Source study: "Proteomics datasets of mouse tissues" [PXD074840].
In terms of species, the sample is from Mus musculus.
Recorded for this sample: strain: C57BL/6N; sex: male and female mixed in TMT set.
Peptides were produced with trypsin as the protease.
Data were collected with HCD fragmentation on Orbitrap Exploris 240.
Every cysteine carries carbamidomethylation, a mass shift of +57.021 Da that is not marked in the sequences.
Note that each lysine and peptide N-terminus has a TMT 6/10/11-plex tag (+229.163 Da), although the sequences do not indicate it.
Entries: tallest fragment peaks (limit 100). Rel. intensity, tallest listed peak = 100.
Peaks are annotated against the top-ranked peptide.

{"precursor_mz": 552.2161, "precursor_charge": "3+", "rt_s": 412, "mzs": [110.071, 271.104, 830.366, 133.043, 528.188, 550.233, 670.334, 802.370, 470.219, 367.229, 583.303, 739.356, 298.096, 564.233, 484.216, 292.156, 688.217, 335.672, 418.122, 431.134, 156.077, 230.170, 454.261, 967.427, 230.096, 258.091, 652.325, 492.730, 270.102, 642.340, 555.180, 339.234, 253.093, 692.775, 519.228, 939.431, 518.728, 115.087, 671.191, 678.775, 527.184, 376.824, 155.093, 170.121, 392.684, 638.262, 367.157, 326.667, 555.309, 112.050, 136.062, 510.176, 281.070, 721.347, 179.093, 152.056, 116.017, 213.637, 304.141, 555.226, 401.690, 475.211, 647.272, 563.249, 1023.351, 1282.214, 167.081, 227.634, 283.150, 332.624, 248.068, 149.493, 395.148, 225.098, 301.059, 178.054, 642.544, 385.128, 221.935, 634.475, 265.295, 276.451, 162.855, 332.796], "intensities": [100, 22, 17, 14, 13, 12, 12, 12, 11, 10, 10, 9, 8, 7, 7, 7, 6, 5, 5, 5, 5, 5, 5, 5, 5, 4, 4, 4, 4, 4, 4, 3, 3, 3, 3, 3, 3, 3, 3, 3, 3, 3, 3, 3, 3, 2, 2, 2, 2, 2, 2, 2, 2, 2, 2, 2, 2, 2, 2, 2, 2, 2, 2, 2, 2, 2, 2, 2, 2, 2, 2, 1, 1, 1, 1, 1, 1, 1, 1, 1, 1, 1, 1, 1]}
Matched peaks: 271.10 = y2 +HD | 431.13 = y3 +C | 528.19 = y4 +P | 688.22 = y5 +C | 367.23 = b1 +H | 454.26 = b2 +S | 227.63 = b2^2+ | 583.30 = b3 +E | 292.16 = b3^2+ | 670.33 = b4 +S | 335.67 = b4^2+ | 830.37 = b5 +C | 967.43 = b6 +H | 484.22 = b6^2+ | 564.23 = b7^2+ +C | 692.78 = b9^2+ +PC | 253.09 = y2-H2O | 510.18 = y4-H2O | 283.15 = b3-H2O^2+ | 652.33 = b4-H2O | 326.67 = b4-H2O^2+ | 475.21 = b6-H2O^2+ | 555.23 = b7-H2O^2+ | 339.23 = a1 | 555.31 = a3 | 642.34 = a4 | 802.37 = a5 | 939.43 = a6 | 230.10 = int(CP-CO) | 248.07 = int(SC) | 258.09 = int(CP) | 270.10 = int(CH-CO) | 298.10 = int(CH) | 385.13 = int(SCH) | 395.15 = int(HCP) | 418.12 = int(CPC) | 555.18 = int(CHCP) | 110.07 = Imm-H | 133.04 = Imm-C(cam) | 230.17 = intact tag
Top candidate: HSESCHCPCHD [high, 99%]
Formula: C61[13C]4H96N21[15N]O23S3; Calculated monoisotopic mass: 1653.6285 Da; Bond coverage: 9 of 10; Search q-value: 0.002; Protein: Filaggrin family member 2 (Flg2, A0AAA9WWH7); Taxon: Mus musculus; Neutral mass: 1653.626 Da; Peptide ends: one end was not made by the enzyme